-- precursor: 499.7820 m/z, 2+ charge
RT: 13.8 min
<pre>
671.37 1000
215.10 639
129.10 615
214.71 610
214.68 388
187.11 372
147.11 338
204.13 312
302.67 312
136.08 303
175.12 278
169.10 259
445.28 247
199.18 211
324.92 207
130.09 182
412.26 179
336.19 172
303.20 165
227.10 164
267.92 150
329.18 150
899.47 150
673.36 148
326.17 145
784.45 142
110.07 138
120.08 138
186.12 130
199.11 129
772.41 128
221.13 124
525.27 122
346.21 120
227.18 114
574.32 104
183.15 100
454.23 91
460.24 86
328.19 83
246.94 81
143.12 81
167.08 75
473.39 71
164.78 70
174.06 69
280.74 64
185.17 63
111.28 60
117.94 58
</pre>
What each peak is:
- 147.11: y1+ +K
- 346.21: y3+ +QA
- 445.28: y4+ +V
- 574.32: y5+ +E
- 671.37: y6+ +P
- 336.19: y6++
- 784.45: y7+ +L
- 899.47: y8+ +D
- 215.10: b2+ +VD
- 129.10: y1-H2O+
- 130.09: y1-NH3+
- 329.18: y3-NH3+
- 187.11: a2+
- 326.17: internal DLP
- 454.23: internal PEVQ
- 525.27: internal PEVQA
Shortlist:
1) VDLPEVQAK (confidence 99%)
Mods: none | Chemical formula: C44H75N11O15 | Precursor error: +5.0 ppm | Matched intensity: 45% | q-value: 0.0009 | Protein: hydroxyacylglutathione hydrolase (LOC100831277, I1H5U9) | Protein positions: 228-236 | Protein's organism: Brachypodium distachyon | Order taken from the database: Q7-A8

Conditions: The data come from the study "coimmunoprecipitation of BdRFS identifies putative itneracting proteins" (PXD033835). Sample from Brachypodium distachyon. The sample: material: leaf; health: healthy; extract: co-immunoprecipitation eluate, in-gel trypsin digest. The peptides result from digestion with trypsin. Instrument = Q Exactive HF; fragmentation = HCD.